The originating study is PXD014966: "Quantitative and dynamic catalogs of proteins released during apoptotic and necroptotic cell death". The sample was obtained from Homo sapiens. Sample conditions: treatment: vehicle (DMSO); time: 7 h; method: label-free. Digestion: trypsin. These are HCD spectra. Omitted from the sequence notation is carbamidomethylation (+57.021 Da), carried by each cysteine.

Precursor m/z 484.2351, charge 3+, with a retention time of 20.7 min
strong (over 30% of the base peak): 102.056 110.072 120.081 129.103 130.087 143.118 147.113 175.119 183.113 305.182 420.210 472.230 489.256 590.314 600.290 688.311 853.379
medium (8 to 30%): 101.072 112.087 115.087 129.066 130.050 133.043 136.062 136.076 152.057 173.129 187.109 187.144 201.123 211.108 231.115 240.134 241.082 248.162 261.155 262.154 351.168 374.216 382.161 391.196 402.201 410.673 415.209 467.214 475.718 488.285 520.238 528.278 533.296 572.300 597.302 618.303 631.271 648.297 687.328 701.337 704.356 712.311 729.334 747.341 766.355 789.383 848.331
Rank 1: EFRGQENGLDGTK (firm)
Formula: C60H95N19O23; Explained intensity: 56%; Protein: Ubiquitin-associated protein 2-like (UBAP2L, Q14157); Protein positions: 149-161; Measured neutral mass: 1449.683 Da
Assigned peaks:
mz,ion
101.07,immonium Q
102.06,a1
112.09,immonium R-NH3
120.08,immonium F
129.10,y1-H2O
130.09,y1-NH3
147.11,y1
248.16,y2
305.18,y3
402.20,y4-H2O
415.21,b3-H2O
420.21,y4
472.23,b4-H2O
489.26,internal FRGQ
533.30,y5
572.30,y6-H2O
590.31,y6
600.29,b5-H2O
618.30,b5
687.33,y7-NH3
704.36,y7
729.33,b6-H2O
747.34,b6